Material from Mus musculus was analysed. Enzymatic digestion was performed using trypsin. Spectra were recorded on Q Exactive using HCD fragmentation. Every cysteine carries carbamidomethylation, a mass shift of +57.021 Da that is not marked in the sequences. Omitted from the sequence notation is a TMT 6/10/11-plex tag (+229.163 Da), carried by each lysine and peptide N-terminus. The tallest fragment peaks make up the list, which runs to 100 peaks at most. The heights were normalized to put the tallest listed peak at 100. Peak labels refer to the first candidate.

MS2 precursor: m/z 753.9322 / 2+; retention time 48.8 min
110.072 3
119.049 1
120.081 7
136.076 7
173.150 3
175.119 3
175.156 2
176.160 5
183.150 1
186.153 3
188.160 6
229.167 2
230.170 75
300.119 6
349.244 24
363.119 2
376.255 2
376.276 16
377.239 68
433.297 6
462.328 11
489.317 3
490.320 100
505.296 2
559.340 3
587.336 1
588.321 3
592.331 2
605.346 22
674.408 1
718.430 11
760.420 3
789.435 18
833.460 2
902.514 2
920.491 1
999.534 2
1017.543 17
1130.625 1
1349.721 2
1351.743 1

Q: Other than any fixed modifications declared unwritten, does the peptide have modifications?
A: Yes, as follows: deamidation on N7.

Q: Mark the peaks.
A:
* 490.32 = b2+
* 230.17 = tag ion
* 377.24 = b1+
* 349.24 = a1+
* 605.35 = y4+
* 789.44 = b5+
* 1017.54 = b7+
* 376.28 = y1+
* 718.43 = y5+
* 462.33 = a2+
* 120.08 = immonium F
* 433.30 = y2+
* 300.12 = internal-PSD
* 588.32 = y4-NH3+
* 999.53 = b7-H2O+
* 833.46 = y6+
* 902.51 = b6+
* 920.49 = y7+
* 587.34 = y4-H2O+
* 674.41 = b4+
* 1130.63 = y9+

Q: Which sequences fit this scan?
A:
1. FLPSDIN(deam)GGK - 90%

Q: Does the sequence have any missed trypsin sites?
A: No, none.